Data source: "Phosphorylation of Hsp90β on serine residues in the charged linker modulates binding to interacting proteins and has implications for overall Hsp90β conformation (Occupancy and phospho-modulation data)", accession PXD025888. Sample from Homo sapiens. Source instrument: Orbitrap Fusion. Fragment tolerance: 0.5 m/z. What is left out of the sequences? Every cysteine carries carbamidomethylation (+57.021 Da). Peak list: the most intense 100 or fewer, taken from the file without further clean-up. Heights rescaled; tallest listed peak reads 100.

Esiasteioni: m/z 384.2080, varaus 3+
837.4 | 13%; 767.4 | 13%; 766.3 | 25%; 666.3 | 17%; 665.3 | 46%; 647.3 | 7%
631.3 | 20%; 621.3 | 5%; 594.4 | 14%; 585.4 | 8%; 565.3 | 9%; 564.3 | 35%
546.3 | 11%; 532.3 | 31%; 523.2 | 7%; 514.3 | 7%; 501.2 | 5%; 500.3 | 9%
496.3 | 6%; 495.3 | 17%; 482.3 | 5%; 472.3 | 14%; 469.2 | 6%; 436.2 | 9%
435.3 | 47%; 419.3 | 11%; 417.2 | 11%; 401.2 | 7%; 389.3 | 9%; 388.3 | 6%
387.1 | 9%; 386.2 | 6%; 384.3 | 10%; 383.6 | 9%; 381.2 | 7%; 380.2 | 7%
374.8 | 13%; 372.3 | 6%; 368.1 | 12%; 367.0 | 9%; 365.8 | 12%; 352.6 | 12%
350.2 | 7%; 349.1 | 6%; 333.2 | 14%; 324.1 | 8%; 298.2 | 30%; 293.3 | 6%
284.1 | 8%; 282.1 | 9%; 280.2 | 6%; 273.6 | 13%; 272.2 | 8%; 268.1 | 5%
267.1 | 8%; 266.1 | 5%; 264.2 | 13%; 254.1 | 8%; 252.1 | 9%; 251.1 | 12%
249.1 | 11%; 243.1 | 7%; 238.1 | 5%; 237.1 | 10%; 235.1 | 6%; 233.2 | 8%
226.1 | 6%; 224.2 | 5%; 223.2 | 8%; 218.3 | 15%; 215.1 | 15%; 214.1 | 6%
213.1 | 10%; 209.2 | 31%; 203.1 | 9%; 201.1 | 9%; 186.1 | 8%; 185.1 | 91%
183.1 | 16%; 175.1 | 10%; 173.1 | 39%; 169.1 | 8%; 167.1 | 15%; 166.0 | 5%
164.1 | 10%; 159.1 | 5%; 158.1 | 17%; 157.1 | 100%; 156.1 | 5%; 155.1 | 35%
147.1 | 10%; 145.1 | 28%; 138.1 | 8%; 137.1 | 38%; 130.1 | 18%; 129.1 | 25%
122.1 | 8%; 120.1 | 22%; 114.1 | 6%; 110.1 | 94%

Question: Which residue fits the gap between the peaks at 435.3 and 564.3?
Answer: With a residue mass of 129.0, glutamate (E) matches the gap of 129.0.

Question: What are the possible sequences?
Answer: ALEATTEHIR[Label:13C(6)15N(4)]
Reliability: very strong
Competing matches: none

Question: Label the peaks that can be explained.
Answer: 157.1 [a2] | 110.1 [H immonium] | 185.1 [y1 or b2] | 435.3 [y3] | 665.3 [y5] | 564.3 [y4] | 298.2 [y2] | 766.3 [y6] | 666.3 [y5 13C] | 167.1 [b2-H2O or y1-H2O] | 218.3 [y3++] | 333.2 [y5++] | 767.4 [y6 13C] | 837.4 [y7] | 417.2 [y3-H2O] | 419.3 [y7++] | 565.3 [y4 13C] | 436.2 [y3 13C] | 647.3 [y5-H2O]

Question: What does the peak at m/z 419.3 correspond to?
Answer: m/z 419.3 = y7++; the last 7 residues (ATTEHIR), charge 2+.

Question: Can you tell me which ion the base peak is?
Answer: The peak at m/z 157.1 is a2: the first 2 residues (AL), charge 1+, minus CO.

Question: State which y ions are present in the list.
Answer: y2, y3, y4, y5, y6 and y7.